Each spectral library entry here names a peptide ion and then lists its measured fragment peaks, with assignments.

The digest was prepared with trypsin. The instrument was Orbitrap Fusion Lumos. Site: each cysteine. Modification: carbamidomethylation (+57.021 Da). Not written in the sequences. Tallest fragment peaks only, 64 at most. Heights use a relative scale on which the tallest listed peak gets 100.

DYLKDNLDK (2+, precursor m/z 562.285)
102.055[4],
104.053[16],
120.081[5],
127.086[2],
129.102[15] y1-H2O,
130.068[9],
130.086[7] y1-NH3,
136.075[5] immonium Y,
147.113[9] y1,
155.081[3],
158.063[2],
173.092[2],
175.090[42],
175.119[4],
201.087[9],
203.084[41],
213.087[2],
226.118[3],
230.076[2],
231.112[5],
244.128[2] y2-H2O,
249.123[7],
249.159[2],
251.102[45] a2,
259.107[6],
262.139[8] y2,
270.107[3],
277.118[2],
279.096[17] b2,
289.162[6],
304.132[3],
332.127[34],
348.153[3],
358.178[2],
376.193[37],
451.201[2],
454.229[2],
460.209[2],
471.256[2] y4-H2O,
489.265[5] y4,
491.220[6],
553.770[3] p-NH3²⁺,
569.253[2],
586.276[6] y5-H2O,
588.272[56],
604.292[14] y5,
628.268[3],
635.299[2] b5,
645.293[100],
674.317[2],
699.364[5],
715.361[2] y6-NH3,
732.387[28] y6,
749.346[4] b6,
792.361[79],
827.456[2] y7-H2O,
845.471[29] y7,
903.394[10],
921.404[39],
956.438[2],
977.459[2] b8,
992.439[25],
1008.534[11] y8,
1123.559[32] p
Probability correct: 99%

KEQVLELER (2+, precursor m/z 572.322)
101.107[3] a1,
102.055[3] immonium E,
110.071[3],
129.102[32],
175.119[13] y1,
186.087[2],
195.112[3],
199.180[17],
215.139[20],
227.176[4],
240.134[14] b2-H2O,
241.116[3] b2-NH3,
243.134[12],
244.165[12],
258.145[4] b2,
297.118[2],
300.153[2],
304.161[2] y2,
351.167[2],
355.199[3] b6-H2O²⁺,
368.192[3] b3-H2O,
369.175[5] b3-NH3,
386.202[4] b3,
417.245[10] y3,
424.256[4],
425.257[7],
442.267[6],
443.267[12],
457.277[3] a4,
485.269[3] b4,
528.262[3],
541.334[2],
542.337[8],
546.286[14] y4,
563.316[3] p-H2O²⁺,
600.271[5],
616.377[8],
659.371[34] y5,
687.413[14],
701.321[6],
713.382[3],
714.385[6],
715.388[10],
758.440[28] y6,
771.286[2],
824.469[3],
824.475[8],
830.369[3],
868.486[8] y7-H2O,
869.472[10] y7-NH3,
886.497[51] y7,
899.471[8],
900.468[26],
917.394[26],
925.521[6],
997.529[4] y8-H2O,
998.513[3] y8-NH3,
1015.540[56] y8,
1025.520[7],
1029.511[4],
1030.491[4],
1108.594[6],
1126.614[18],
1143.635[100] p
Probability correct: 99%

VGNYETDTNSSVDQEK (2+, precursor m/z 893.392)
129.102[14] a2,
130.086[5] y1-NH3,
136.076[38] immonium Y,
147.112[11] y1,
157.097[21] b2,
172.071[12] internal GN,
217.081[5] internal TD,
233.091[7],
244.092[12] internal DQ,
250.118[38] internal NY-CO,
258.108[5] internal QE,
258.144[16] y2-H2O,
265.118[12] internal YE-CO,
271.139[84] b3,
275.138[7],
276.155[15] y2,
278.113[16] internal NY,
290.113[22],
293.112[21] internal YE,
335.135[20] internal GNY,
345.105[5],
355.161[6],
373.135[7] internal DQE,
386.203[21] y3-H2O,
387.187[35] y3-NH3,
389.180[20],
404.214[33] y3,
406.206[36] a4,
407.155[9] internal NYE,
419.154[14],
434.201[15] b4,
447.150[13],
464.178[13] internal GNYE,
500.208[7],
502.214[10] y4-NH3,
518.219[12],
519.241[86] y4,
546.220[8] b5-NH3,
563.247[8] b5,
586.245[7],
618.305[31] y5,
647.267[5] b6-NH3,
687.308[5],
705.338[33] y6,
749.319[5] y13-H2O²⁺,
774.355[6] y7-H2O,
792.373[49] y7,
829.432[9],
889.393[8] y8-NH3,
906.416[36] y8,
913.356[5],
989.451[6] y9-H2O,
990.430[6] y9-NH3,
1007.459[63] y9,
1104.481[6] y10-H2O,
1105.467[5] y10-NH3,
1122.494[45] y10,
1187.512[7],
1205.530[13] y11-H2O,
1206.517[15] y11-NH3,
1223.537[100] y11,
1334.566[30] y12-H2O,
1352.578[47] y12,
1515.641[11] y13
Probability correct: 99%